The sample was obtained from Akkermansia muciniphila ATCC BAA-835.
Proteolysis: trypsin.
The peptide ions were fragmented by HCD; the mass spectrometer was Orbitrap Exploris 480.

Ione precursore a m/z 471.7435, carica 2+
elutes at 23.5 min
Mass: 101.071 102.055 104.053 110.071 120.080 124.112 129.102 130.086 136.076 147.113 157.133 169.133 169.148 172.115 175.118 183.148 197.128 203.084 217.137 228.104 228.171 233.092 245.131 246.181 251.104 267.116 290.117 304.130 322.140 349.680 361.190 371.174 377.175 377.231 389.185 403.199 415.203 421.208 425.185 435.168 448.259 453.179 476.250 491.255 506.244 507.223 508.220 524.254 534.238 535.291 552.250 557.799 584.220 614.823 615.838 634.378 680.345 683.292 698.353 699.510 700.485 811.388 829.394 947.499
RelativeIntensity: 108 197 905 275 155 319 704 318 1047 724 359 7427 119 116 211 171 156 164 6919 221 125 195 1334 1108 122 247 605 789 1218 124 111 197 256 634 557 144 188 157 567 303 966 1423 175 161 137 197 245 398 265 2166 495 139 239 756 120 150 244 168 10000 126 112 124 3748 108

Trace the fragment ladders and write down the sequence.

Taking the precursor at m/z 471.7435 with its charge of 2+, we get a neutral mass of 941.472 Da.

Stepping through the y ions from the C-terminus, beginning from water plus a proton (19.018):
y1 147.113: +128.095 = K
y2 246.181: +99.068 = V
y4 448.259: +202.078 = possibly A + M, or C + V, or D + S, or T + T
y5 535.291: +87.032 = S
y6 698.353: +163.062 = Y
y7 829.394: +131.041 = M
Taking the last y ion from MH+ leaves 113.09 = L/I

That gives LMYS(202.078 Da)VK; these steps do not settle the rest. Leu and Ile weigh the same, so both are written L.

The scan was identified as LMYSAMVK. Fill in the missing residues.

AM weighs 202.078, for the gap of 202.078.
The peptide's calculated mass is 941.471 Da.

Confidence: confident, 99%
Matched peaks: 698.353 y6, 217.137 a2, 829.394 y7, 535.291 y5, 453.179 internal-MYSA, 245.131 b2, 322.140 internal-YSA, 246.181 y2, 136.076 Y immonium, 448.259 y4, 104.053 M immonium, 304.130 internal-YSA-H2O, 147.113 y1, 129.102 y1-H2O, 290.117 internal-SAM, 389.185 internal-SAMV, 130.086 y1-NH3, 680.345 y6-H2O, 233.092 internal-YS-H2O, 415.203 y7++, 203.084 internal-AM, 228.171 y2-H2O, 349.680 y6++, 811.388 y7-H2O, 251.104 internal-YS